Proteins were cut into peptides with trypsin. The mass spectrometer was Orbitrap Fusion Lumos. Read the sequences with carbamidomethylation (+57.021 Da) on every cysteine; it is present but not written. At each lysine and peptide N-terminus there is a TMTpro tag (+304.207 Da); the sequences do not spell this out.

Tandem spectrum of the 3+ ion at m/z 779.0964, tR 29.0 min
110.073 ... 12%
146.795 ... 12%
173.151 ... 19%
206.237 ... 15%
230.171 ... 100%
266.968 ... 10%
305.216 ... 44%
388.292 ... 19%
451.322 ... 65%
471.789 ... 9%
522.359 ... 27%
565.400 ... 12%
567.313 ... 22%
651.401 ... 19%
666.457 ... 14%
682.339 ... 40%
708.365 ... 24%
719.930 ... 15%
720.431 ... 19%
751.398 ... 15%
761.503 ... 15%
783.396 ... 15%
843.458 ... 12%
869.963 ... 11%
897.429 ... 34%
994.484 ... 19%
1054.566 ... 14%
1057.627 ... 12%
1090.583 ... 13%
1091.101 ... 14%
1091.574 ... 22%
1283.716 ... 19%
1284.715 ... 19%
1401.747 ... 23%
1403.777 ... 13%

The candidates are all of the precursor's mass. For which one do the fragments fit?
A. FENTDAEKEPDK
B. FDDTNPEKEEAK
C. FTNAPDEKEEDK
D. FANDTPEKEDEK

Answer: B

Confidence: 99%
Annotation:
451.322	y(1)
522.359	y(2)
651.401	y(3)
719.930	y(7)²⁺
567.313	b(2)
682.339	b(3)
783.396	b(4)
897.429	b(5)
994.484	b(6)
305.216	intact tag
720.431	y(7)²⁺ isotope